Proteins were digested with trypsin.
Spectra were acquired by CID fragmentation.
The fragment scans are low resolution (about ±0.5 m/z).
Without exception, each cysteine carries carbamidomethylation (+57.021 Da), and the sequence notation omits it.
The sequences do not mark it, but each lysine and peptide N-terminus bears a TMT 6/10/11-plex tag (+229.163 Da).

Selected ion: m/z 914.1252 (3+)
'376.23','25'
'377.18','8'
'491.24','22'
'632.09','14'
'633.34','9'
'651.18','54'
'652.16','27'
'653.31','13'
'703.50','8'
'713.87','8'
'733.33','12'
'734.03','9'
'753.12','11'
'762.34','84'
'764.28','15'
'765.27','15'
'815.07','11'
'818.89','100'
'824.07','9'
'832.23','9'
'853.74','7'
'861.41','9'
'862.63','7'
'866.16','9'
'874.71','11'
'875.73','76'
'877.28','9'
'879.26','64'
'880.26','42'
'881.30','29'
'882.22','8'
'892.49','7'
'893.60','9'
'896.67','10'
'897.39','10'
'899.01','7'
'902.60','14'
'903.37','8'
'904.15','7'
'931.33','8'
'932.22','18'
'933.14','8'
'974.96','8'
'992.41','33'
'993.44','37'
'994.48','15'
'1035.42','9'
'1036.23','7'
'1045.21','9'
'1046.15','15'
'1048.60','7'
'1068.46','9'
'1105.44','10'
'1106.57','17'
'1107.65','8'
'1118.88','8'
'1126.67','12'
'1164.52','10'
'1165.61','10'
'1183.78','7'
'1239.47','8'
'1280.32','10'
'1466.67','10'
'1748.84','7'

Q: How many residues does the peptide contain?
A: 20 amino acid residues.

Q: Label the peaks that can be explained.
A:
- y1, 376.23
- y1 isotope, 377.18
- y2, 491.24
- y3, 651.18
- y3 isotope, 652.16
- b11++, 733.33
- y4, 764.28
- y12++, 853.74
- y5-H2O, 861.41
- b14++, 874.71
- y5, 879.26
- y5 isotope, 880.26
- b15++, 931.33
- y6, 992.41
- b8, 1035.42
- b8 isotope, 1036.23
- y7, 1105.44
- y17++, 1126.67
- b9, 1164.52
- b14, 1748.84

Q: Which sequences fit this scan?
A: ATSEMNTAEDWGLILDICDK
Match probability: 0.99

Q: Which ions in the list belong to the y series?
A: y1, y2, y3, y4, y5, y6, y7, y12 and y17.

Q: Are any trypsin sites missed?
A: None were missed.